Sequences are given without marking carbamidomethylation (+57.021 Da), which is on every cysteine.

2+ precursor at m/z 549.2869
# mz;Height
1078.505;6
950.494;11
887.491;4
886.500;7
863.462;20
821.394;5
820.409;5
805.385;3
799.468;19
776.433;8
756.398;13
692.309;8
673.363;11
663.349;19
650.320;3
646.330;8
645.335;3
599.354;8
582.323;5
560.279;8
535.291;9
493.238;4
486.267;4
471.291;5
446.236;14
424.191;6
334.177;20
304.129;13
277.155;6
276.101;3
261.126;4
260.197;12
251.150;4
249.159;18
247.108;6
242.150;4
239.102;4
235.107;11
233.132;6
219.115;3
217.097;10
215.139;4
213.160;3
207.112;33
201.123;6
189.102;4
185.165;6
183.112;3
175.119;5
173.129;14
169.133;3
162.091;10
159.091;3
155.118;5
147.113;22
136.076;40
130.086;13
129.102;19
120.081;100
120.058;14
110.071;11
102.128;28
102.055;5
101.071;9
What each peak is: y1 = 147.113, y2 = 260.197, y4 = 535.291, y5 = 663.349, y6 = 776.433, y7 = 863.462, y8 = 950.494, b2 = 235.107, y1-H2O = 129.102, y1-NH3 = 130.086, y4-CH4SO = 471.291, y5-CH4SO = 599.354, y7-CH4SO = 799.468, y8-CH4SO = 886.500, b2-H2O = 217.097, b3-H2O = 304.129, b6-H2O = 692.309, a2 = 207.112, internal-SI-CO = 173.129, internal-SI-H2O = 183.112, internal-SI = 201.123, internal-IQ = 242.150, internal-QM(ox) = 276.101, immonium Q = 101.071, immonium F = 120.081
Top candidate: FSSIQM(ox)QLK - 0.99
Mods: oxidation on M6 | Elemental formula: C48H80N12O15S | Bond coverage: 7 of 8 | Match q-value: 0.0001 | Measured neutral mass: 1096.559 Da

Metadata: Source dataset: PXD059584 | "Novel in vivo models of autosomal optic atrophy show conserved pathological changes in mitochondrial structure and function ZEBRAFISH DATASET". The sample analysed here came from Danio rerio. Recorded for this sample: material: larval heads. Enzyme used for proteolysis: trypsin. Spectrometer: Q Exactive. The software merged each recognised isotope cluster into one peak at charge 1.